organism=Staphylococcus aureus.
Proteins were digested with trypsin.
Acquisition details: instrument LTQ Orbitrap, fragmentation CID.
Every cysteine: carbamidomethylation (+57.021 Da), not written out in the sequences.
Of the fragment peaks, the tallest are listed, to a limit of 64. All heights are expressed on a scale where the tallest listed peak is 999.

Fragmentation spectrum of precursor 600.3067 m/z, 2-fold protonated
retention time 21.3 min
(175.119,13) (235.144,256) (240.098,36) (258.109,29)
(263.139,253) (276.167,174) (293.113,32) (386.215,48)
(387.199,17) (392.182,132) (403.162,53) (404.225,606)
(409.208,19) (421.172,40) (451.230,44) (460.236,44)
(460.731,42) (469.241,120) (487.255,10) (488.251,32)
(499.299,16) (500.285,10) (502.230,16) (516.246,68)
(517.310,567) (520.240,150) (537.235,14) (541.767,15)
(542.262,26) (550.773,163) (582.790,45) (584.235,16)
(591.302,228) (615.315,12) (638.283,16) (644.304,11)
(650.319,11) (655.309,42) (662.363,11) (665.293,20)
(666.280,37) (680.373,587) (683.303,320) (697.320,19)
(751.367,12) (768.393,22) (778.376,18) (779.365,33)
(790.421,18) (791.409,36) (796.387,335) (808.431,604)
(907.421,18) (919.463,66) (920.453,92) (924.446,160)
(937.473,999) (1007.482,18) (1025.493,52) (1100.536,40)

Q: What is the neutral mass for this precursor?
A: Computed: 1198.599 Da. Method: (m/z − 1.00728) × 2.

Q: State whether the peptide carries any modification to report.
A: None.

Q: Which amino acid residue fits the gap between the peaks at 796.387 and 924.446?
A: Observed 128.059, residue mass 128.059, matched to glutamine (Q).

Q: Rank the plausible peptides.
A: VYEQYIQTR (99%)

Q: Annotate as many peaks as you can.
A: 175.119 = y1; 276.167 = y2; 404.225 = y3; 517.310 = y4; 680.373 = y5; 808.431 = y6; 937.473 = y7; 469.241 = y7(2+); 1100.536 = y8; 550.773 = y8(2+); 263.139 = b2; 392.182 = b3; 520.240 = b4; 683.303 = b5; 796.387 = b6; 924.446 = b7; 1025.493 = b8; 386.215 = y3-H2O; 387.199 = y3-NH3; 499.299 = y4-H2O; 500.285 = y4-NH3; 662.363 = y5-H2O; 790.421 = y6-H2O; 791.409 = y6-NH3; 919.463 = y7-H2O; 920.453 = y7-NH3; 460.236 = y7-H2O(2+); 460.731 = y7-NH3(2+); 541.767 = y8-H2O(2+); 542.262 = y8-NH3(2+); 502.230 = b4-H2O; 665.293 = b5-H2O; 666.280 = b5-NH3; 778.376 = b6-H2O; 779.365 = b6-NH3; 907.421 = b7-NH3; 1007.482 = b8-H2O; 235.144 = a2; 655.309 = a5; 768.393 = a6; 591.302 = p-H2O(2+); 240.098 = EQ-H2O internal; 258.109 = EQ internal; 293.113 = YE internal; 403.162 = YEQ-H2O internal; 421.172 = YEQ internal; 584.235 = YEQY internal

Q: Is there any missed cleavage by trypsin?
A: No missed cleavages.

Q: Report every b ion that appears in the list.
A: b2, b3, b4, b5, b6, b7 and b8.

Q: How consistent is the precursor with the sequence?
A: The m/z calculates to 600.3064, so the error is +0.5 ppm.